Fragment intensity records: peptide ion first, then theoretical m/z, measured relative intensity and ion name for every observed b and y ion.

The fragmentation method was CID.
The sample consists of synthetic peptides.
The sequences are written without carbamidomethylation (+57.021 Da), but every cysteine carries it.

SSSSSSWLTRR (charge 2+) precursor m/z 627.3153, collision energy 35
```text
1166.591 : 1% "y10"
1079.559 : 100% "y9"
1079.512 : 100% "b10"
992.527 : 8% "y8"
923.411 : 3% "b9"
905.495 : 8% "y7"
822.363 : 4% "b8"
818.463 : 14% "y6"
731.431 : 17% "y5"
709.279 : 1% "b7"
583.799 : 45% "y10++"
545.352 : 24% "y4"
540.283 : 61% "y9++"
540.259 : 61% "b10++"
496.767 : 32% "y8++"
453.251 : 46% "y7++"
436.167 : 15% "b5"
432.268 : 20% "y3"
409.735 : 28% "y6++"
366.219 : 15% "y5++"
349.135 : 8% "b4"
331.220 : 30% "y2"
262.103 : 6% "b3"
175.119 : 2% "y1"
175.071 : 2% "b2"
```

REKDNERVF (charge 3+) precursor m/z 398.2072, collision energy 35
```text
1036.506 : 1% "y8"
907.463 : 2% "y7"
779.368 : 11% "y6"
772.358 : 2% "b6"
664.341 : 53% "y5"
643.316 : 2% "b5"
550.298 : 75% "y4"
529.273 : 38% "b4"
464.733 : 74% "b7++"
454.235 : 15% "y7++"
421.256 : 70% "y3"
414.246 : 48% "b3"
390.188 : 3% "y6++"
386.683 : 26% "b6++"
332.674 : 7% "y5++"
286.151 : 49% "b2"
275.653 : 1% "y4++"
265.155 : 100% "y2"
265.140 : 100% "b4++"
211.132 : 1% "y3++"
207.627 : 2% "b3++"
166.086 : 60% "y1"
```

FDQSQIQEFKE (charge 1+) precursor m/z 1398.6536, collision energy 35
```text
1251.600 : 26% "b10"
1251.585 : 26% "y10"
1136.558 : 100% "y9"
1123.505 : 59% "b9"
1008.500 : 27% "y8"
976.437 : 47% "b8"
921.468 : 10% "y7"
847.394 : 17% "b7"
793.409 : 36% "y6"
719.336 : 25% "b6"
680.325 : 36% "y5"
606.252 : 13% "b5"
552.266 : 7% "y4"
478.193 : 3% "b4"
423.224 : 6% "y3"
391.161 : 1% "b3"
```

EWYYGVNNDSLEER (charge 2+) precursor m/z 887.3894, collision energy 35
```text
1599.660 : 2% "b13"
1470.617 : 3% "b12"
1458.650 : 13% "y12"
1341.575 : 5% "b11"
1295.586 : 45% "y11"
1228.491 : 1% "b10"
1141.458 : 4% "b9"
1132.523 : 82% "y10"
1075.501 : 16% "y9"
1026.432 : 3% "b8"
976.433 : 100% "y8"
912.389 : 2% "b7"
862.390 : 20% "y7"
822.868 : 3% "y13++"
798.346 : 24% "b6"
748.347 : 13% "y6"
729.828 : 42% "y12++"
699.277 : 5% "b5"
648.297 : 25% "y11++"
642.256 : 6% "b4"
633.320 : 17% "y5"
566.765 : 2% "y10++"
546.288 : 6% "y4"
538.254 : 1% "y9++"
479.193 : 12% "b3"
433.204 : 18% "y3"
316.129 : 5% "b2"
304.162 : 6% "y2"
```

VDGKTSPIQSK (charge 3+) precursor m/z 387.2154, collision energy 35
```text
926.494 : 1% "b9"
798.436 : 1% "b8"
760.420 : 1% "y7"
685.352 : 1% "b7"
659.372 : 1% "y6"
588.299 : 3% "b6"
572.340 : 4% "y5"
530.785 : 100% "y10++"
507.267 : 3% "b10++"
501.267 : 2% "b5"
475.287 : 4% "y4"
473.272 : 27% "y9++"
463.751 : 3% "b9++"
444.761 : 3% "y8++"
400.219 : 1% "b4"
399.721 : 1% "b8++"
380.714 : 26% "y7++"
362.203 : 7% "y3"
343.179 : 6% "b7++"
330.190 : 2% "y6++"
294.653 : 2% "b6++"
286.674 : 12% "y5++"
272.124 : 2% "b3"
251.137 : 1% "b5++"
238.147 : 1% "y4++"
234.145 : 1% "y2"
215.103 : 4% "b2"
181.605 : 1% "y3++"
147.113 : 2% "y1"
```

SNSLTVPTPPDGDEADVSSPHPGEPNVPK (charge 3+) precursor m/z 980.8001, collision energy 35
```text
1869.835 : 1% "b19"
1831.846 : 1% "y18"
1782.803 : 1% "b18"
1695.771 : 1% "b17"
1659.797 : 1% "y16"
1596.702 : 1% "b16"
1530.755 : 1% "y15"
1459.718 : 1% "y14"
1410.638 : 1% "b14"
1397.644 : 1% "b28++"
1349.117 : 1% "b27++"
1344.691 : 1% "y13"
1326.643 : 1% "y26++"
1299.583 : 1% "b26++"
1281.596 : 1% "b13"
1270.101 : 6% "y25++"
1245.622 : 1% "y12"
1242.562 : 1% "b25++"
1219.577 : 7% "y24++"
1194.035 : 1% "b24++"
1170.043 : 100% "y23++"
1166.569 : 1% "b12"
1158.590 : 1% "y11"
1129.514 : 1% "b23++"
1121.517 : 1% "y22++"
1109.547 : 1% "b11"
1071.558 : 10% "y10"
1070.993 : 10% "y21++"
994.520 : 1% "b10"
916.427 : 2% "y18++"
897.468 : 1% "b9"
887.916 : 1% "y17++"
837.446 : 1% "y8"
830.402 : 1% "y16++"
800.415 : 1% "b8"
740.394 : 1% "y7"
730.362 : 1% "y14++"
699.367 : 1% "b7"
683.372 : 1% "y6"
672.849 : 1% "y13++"
623.315 : 1% "y12++"
602.314 : 3% "b6"
579.799 : 1% "y11++"
554.330 : 1% "y5"
536.283 : 1% "y10++"
503.246 : 1% "b5"
487.756 : 1% "y9++"
457.277 : 1% "y4"
419.227 : 1% "y8++"
402.198 : 1% "b4"
343.234 : 1% "y3"
342.190 : 1% "y6++"
289.114 : 1% "b3"
```

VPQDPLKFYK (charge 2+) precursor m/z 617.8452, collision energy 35
```text
1135.615 : 1% "y9"
1088.578 : 13% "b9"
1038.562 : 8% "y8"
925.514 : 3% "b8"
910.503 : 9% "y7"
795.476 : 28% "y6"
778.446 : 5% "b7"
698.424 : 1% "y5"
650.351 : 3% "b6"
585.340 : 8% "y4"
568.311 : 100% "y9++"
544.792 : 3% "b9++"
519.785 : 6% "y8++"
463.261 : 2% "b8++"
457.245 : 5% "y3"
455.755 : 1% "y7++"
440.214 : 18% "b4"
398.242 : 3% "y6++"
325.187 : 1% "b3"
310.176 : 4% "y2"
197.128 : 1% "b2"
```

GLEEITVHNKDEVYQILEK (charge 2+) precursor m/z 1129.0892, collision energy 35
```text
1982.023 : 4% "b17"
1958.023 : 1% "y16"
1868.939 : 21% "b16"
1828.980 : 2% "y15"
1755.855 : 18% "b15"
1715.896 : 18% "y14"
1627.796 : 19% "b14"
1614.849 : 17% "y13"
1515.780 : 100% "y12"
1464.733 : 35% "b13"
1378.721 : 50% "y11"
1365.664 : 18% "b12"
1264.678 : 20% "y10"
1236.622 : 28% "b11"
1136.583 : 10% "y9"
1121.595 : 1% "b10"
1100.578 : 4% "y18++"
1056.036 : 25% "b18++"
1044.036 : 9% "y17++"
1021.556 : 36% "y8"
993.500 : 22% "b9"
991.515 : 34% "b17++"
979.515 : 21% "y16++"
934.973 : 45% "b16++"
914.994 : 21% "y15++"
892.514 : 14% "y7"
879.457 : 35% "b8"
878.431 : 23% "b15++"
858.452 : 21% "y14++"
814.402 : 8% "b14++"
807.928 : 6% "y13++"
793.445 : 28% "y6"
758.394 : 10% "y12++"
742.398 : 6% "b7"
732.870 : 3% "b13++"
689.864 : 1% "y11++"
683.336 : 2% "b12++"
643.330 : 5% "b6"
630.382 : 8% "y5"
561.301 : 1% "b10++"
542.282 : 5% "b5"
502.324 : 12% "y4"
497.254 : 2% "b9++"
429.198 : 6% "b4"
389.239 : 12% "y3"
```

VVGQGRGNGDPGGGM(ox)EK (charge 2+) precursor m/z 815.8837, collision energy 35
```text
1484.655 : 1% "b16"
1432.623 : 1% "y15"
1355.612 : 1% "b15"
1247.543 : 1% "y13"
1208.577 : 1% "b14"
1190.522 : 1% "y12"
1151.555 : 1% "b13"
1094.534 : 1% "b12"
1037.512 : 1% "b11"
1034.421 : 1% "y11"
977.399 : 1% "y10"
940.460 : 100% "b10"
863.356 : 1% "y9"
825.433 : 1% "b9"
768.411 : 1% "b8"
766.350 : 1% "y16++"
716.815 : 3% "y15++"
691.308 : 67% "y7"
688.305 : 1% "y14++"
678.310 : 1% "b15++"
654.368 : 1% "b7"
624.275 : 1% "y13++"
604.792 : 1% "b14++"
597.347 : 1% "b6"
595.765 : 1% "y12++"
594.255 : 1% "y6"
576.281 : 1% "b13++"
547.771 : 1% "b12++"
537.234 : 1% "y5"
519.260 : 1% "b11++"
517.714 : 1% "y11++"
480.212 : 1% "y4"
423.191 : 1% "y3"
384.224 : 1% "b4"
276.155 : 1% "y2"
```

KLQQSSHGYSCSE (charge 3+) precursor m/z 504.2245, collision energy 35
```text
1141.422 : 1% "y10"
1029.511 : 1% "b9"
1013.363 : 1% "y9"
809.426 : 1% "b7"
691.786 : 1% "y12++"
682.307 : 100% "b12++"
672.367 : 1% "b6"
645.218 : 1% "y5"
638.791 : 30% "b11++"
635.244 : 1% "y11++"
585.336 : 1% "b5"
571.214 : 1% "y10++"
558.775 : 2% "b10++"
515.259 : 2% "b9++"
507.185 : 1% "y9++"
482.155 : 1% "y4"
433.728 : 1% "b8++"
420.153 : 1% "y7++"
405.217 : 1% "b7++"
395.123 : 1% "y3"
370.245 : 1% "b3"
293.171 : 1% "b5++"
235.092 : 6% "y2"
148.060 : 4% "y1"
```

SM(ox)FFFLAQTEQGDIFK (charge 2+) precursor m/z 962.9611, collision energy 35
```text
1778.809 : 9% "b15"
1690.848 : 7% "y14"
1631.741 : 14% "b14"
1543.779 : 10% "y13"
1518.657 : 9% "b13"
1403.630 : 5% "b12"
1396.711 : 35% "y12"
1346.609 : 13% "b11"
1249.642 : 47% "y11"
1218.550 : 12% "b10"
1136.558 : 100% "y10"
1089.507 : 13% "b9"
1065.521 : 50% "y9"
988.460 : 15% "b8"
937.463 : 59% "y8"
919.445 : 4% "y15++"
860.401 : 31% "b7"
845.927 : 8% "y14++"
836.415 : 31% "y7"
789.364 : 30% "b6"
772.393 : 11% "y13++"
707.372 : 32% "y6"
676.280 : 15% "b5"
625.325 : 1% "y11++"
579.314 : 24% "y5"
533.264 : 1% "y9++"
529.212 : 9% "b4"
522.292 : 8% "y4"
469.235 : 1% "y8++"
407.265 : 8% "y3"
382.143 : 9% "b3"
294.181 : 5% "y2"
```

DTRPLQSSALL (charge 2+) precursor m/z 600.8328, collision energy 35
```text
1069.564 : 3% "b10"
984.584 : 1% "y9"
956.480 : 18% "b9"
885.442 : 2% "b8"
828.483 : 4% "y8"
798.410 : 1% "b7"
731.430 : 1% "y7"
711.378 : 6% "b6"
618.346 : 1% "y6"
583.320 : 6% "b5"
543.319 : 1% "y10++"
535.285 : 100% "b10++"
492.795 : 1% "y9++"
490.287 : 2% "y5"
478.743 : 11% "b9++"
470.236 : 4% "b4"
443.225 : 1% "b8++"
403.255 : 1% "y4"
373.183 : 4% "b3"
356.193 : 1% "b6++"
316.223 : 1% "y3"
292.164 : 1% "b5++"
245.186 : 5% "y2"
217.082 : 1% "b2"
```

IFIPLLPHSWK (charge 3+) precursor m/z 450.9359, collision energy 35
```text
977.557 : 1% "y8"
880.504 : 1% "y7"
794.517 : 1% "b7"
767.420 : 1% "y6"
697.465 : 1% "b6"
654.336 : 4% "y5"
602.847 : 1% "b10++"
584.381 : 1% "b5"
557.283 : 1% "y4"
545.824 : 100% "y9++"
489.282 : 91% "y8++"
471.297 : 1% "b4"
466.292 : 1% "b8++"
440.756 : 1% "y7++"
420.224 : 1% "y3"
384.214 : 1% "y6++"
374.244 : 10% "b3"
333.192 : 1% "y2"
327.672 : 2% "y5++"
279.145 : 1% "y4++"
261.160 : 30% "b2"
167.100 : 1% "y2++"
147.113 : 1% "y1"
```

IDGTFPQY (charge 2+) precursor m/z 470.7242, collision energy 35
```text
827.357 : 2% "y7"
759.367 : 19% "b7"
712.330 : 3% "y6"
655.309 : 8% "y5"
631.309 : 3% "b6"
534.256 : 53% "b5"
407.193 : 100% "y3"
387.187 : 1% "b4"
310.140 : 2% "y2"
286.140 : 3% "b3"
229.118 : 4% "b2"
182.081 : 23% "y1"
```